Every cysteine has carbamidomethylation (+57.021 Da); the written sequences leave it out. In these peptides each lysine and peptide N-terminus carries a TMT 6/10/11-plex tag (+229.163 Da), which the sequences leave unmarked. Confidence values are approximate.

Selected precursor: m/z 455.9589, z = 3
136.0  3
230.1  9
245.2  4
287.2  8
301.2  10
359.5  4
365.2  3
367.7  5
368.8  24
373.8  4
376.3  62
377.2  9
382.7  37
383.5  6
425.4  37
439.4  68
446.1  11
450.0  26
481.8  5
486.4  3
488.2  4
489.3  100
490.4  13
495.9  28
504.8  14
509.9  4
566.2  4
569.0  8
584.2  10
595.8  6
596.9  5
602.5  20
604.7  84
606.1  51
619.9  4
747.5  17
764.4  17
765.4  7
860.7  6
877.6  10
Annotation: 136.0 (immonium Y); 245.2 (y2(2+)); 301.2 (b4(2+)); 373.8 (b5-18(2+)); 376.3 (y1); 377.2 (y1 13C); 382.7 (b5(2+)); 439.4 (b6(2+)); 450.0 (precursor-18(3+)); 481.8 (y7-18(2+)); 486.4 (a3); 489.3 (y2); 490.4 (y2 13C); 495.9 (b7(2+)); 602.5 (y3); 747.5 (b5-17); 764.4 (b5); 877.6 (b6)
Candidate: RGASYILK, firm, 99%
Molecular formula: C57[13C]8H110N14[15N]2O15
Bond coverage: 4 of 7
Protein's organism: Homo sapiens

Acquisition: The biological material was derived from Homo sapiens. The sample: material: bronchoalveolar lavage fluid supernatant; mixed groups: active TB pretreatment and end of treatment in one TMT set; extract: albumin and IgG depleted, C18 StageTip fractionated peptides; fraction: fraction 8. The protein sample was treated with trypsin for digestion. Recorded with CID fragmentation (instrument: Orbitrap Fusion Lumos). Fragment masses are of low resolution, good to about 0.5 m/z.